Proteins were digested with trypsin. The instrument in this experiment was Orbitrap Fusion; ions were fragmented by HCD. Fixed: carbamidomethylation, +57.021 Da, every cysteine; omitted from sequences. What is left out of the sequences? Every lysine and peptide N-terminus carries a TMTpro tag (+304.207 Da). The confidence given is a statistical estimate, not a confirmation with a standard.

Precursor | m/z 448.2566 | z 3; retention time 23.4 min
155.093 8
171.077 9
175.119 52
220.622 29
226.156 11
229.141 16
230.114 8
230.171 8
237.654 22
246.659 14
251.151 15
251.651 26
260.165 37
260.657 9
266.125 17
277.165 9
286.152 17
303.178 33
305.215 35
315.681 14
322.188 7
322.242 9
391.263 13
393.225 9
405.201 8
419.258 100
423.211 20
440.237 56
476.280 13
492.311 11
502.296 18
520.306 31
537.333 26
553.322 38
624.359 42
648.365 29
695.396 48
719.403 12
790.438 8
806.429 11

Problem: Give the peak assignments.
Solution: 175.119 y1; 220.622 y3++; 230.114 TQ internal; 251.151 LH internal; 266.125 HQ internal; 277.165 y4++; 286.152 y2-NH3; 303.178 y2; 305.215 tag ion; 322.188 ALH internal; 391.263 a1; 393.225 AALH internal; 419.258 b1; 423.211 y3-NH3; 440.237 y3; 492.311 a2; 502.296 b2-H2O; 520.306 b2; 553.322 y4; 624.359 y5; 648.365 b3; 695.396 y6; 719.403 b4; 790.438 b5; 806.429 y7-NH3

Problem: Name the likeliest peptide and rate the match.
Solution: NTQAALHQR (almost certain, 99%)

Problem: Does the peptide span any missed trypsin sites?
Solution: No missed sites.